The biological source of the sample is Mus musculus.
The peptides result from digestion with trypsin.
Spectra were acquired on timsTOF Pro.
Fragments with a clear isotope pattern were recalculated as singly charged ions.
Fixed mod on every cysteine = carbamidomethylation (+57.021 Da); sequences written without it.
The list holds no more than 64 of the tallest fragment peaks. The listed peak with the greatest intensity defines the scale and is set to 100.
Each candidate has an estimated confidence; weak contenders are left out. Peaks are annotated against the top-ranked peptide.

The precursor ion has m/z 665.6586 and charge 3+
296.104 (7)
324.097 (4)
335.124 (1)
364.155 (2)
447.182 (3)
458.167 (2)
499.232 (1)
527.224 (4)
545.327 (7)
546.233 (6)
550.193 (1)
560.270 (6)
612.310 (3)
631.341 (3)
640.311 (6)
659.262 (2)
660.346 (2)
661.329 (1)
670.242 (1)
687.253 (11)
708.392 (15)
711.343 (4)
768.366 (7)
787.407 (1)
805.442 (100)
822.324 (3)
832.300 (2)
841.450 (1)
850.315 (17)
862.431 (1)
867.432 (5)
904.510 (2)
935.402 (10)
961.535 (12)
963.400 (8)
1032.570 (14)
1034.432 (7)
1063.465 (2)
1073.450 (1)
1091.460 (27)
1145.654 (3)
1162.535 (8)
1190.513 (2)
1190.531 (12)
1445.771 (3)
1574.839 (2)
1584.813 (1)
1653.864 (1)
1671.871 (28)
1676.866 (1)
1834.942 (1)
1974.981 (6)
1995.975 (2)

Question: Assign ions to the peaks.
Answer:
296.104 → a2
324.097 → b2
335.124 → b5-H2O++
527.224 → internal-YPEH
545.327 → y5
546.233 → b9++
550.193 → b4
560.270 → internal-PYGEL
640.311 → internal-PEHYI
659.262 → a5
687.253 → b5
708.392 → y6
711.343 → internal-PEHYIA
805.442 → y7
822.324 → a6
832.300 → b6-H2O
850.315 → b6
904.510 → y8
935.402 → a7
961.535 → y9
963.400 → b7
1032.570 → y10
1034.432 → b8
1063.465 → a9
1073.450 → b9-H2O
1091.460 → b9
1145.654 → y11
1162.535 → a10
1190.531 → b10
1445.771 → y13
1653.864 → y15-H2O
1671.871 → y15
1834.942 → y16

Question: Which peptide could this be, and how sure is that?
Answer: CYPEHYIAGVPYGELVK
Reliability: 99%